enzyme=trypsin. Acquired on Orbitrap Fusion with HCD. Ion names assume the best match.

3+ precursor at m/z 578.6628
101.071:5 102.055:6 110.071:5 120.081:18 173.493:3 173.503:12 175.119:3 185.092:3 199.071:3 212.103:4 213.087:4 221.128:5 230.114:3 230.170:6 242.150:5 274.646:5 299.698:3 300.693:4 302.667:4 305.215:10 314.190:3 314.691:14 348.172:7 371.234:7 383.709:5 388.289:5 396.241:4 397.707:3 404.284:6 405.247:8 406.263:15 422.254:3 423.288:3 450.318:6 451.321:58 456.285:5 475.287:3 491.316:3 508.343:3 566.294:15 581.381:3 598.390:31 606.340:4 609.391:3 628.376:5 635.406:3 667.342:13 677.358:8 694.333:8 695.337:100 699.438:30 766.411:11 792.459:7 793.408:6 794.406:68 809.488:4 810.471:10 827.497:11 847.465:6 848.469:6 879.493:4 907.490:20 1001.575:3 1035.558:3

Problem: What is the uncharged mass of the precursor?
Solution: 1732.967 Da [(m/z − 1.00728) × 3].

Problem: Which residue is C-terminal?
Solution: Lysine, i.e. K.

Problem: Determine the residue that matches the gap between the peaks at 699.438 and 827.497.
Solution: For a gap of 128.059, the match is glutamine (Q), with residue mass 128.059.

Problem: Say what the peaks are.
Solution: 451.321 y_1, 598.390 y_2, 299.698 y_2²⁺, 699.438 y_3, 827.497 y_4, 406.263 b_1, 566.294 b_2, 695.337 b_3, 794.406 b_4, 907.490 b_5, 1035.558 b_6, 809.488 y_4-H2O, 810.471 y_4-NH3, 405.247 y_4-H2O²⁺, 667.342 a_3, 766.411 a_4, 879.493 a_5, 212.103 internal QT-H2O, 230.114 internal QT, 242.150 internal LQ, 101.071 imm Q, 102.055 imm E, 120.081 imm F, 305.215 whole tag

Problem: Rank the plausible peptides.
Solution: (tmtpro)-TC(cam)EVLQTFK(tmtpro)
P(correct): 99%

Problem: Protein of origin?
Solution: R86 (Serpinb9b, Q9DAV6), residues 97 to 105; it is shared, with other genes numbering 1.

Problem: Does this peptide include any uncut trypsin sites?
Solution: No.

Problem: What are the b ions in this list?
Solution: b1, b2, b3, b4, b5 and b6.